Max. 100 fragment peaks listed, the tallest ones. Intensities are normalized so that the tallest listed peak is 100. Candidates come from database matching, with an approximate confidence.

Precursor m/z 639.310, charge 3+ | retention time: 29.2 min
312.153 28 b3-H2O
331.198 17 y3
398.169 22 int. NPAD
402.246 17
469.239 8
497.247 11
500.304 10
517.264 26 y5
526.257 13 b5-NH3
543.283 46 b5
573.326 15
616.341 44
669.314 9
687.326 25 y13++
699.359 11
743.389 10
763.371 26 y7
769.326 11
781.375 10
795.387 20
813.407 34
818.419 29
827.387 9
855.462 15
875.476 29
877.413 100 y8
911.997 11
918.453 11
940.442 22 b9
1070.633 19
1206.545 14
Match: ISEVNPADNVNM(ox)VDASPK (90%)
Formula: C79H130N22O31S | Monoisotopic mass: 1914.8993 Da | Matched intensity: 48% | Backbone bonds with an ion: 6 of 17 | Measured neutral mass: 1914.908 Da | Order not fixed by the main ion series: I1-N5, P6-N9, M12-V13, D14-A15, S16-K18

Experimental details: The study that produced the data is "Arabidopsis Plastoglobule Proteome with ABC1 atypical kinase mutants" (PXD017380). This sample is of Arabidopsis thaliana origin. Sample details: strain: Col-0; time: 2.5 weeks growth; medium: soil, 16 hour photoperiod. The protease used was trypsin. Acquisition instrument: Q Exactive.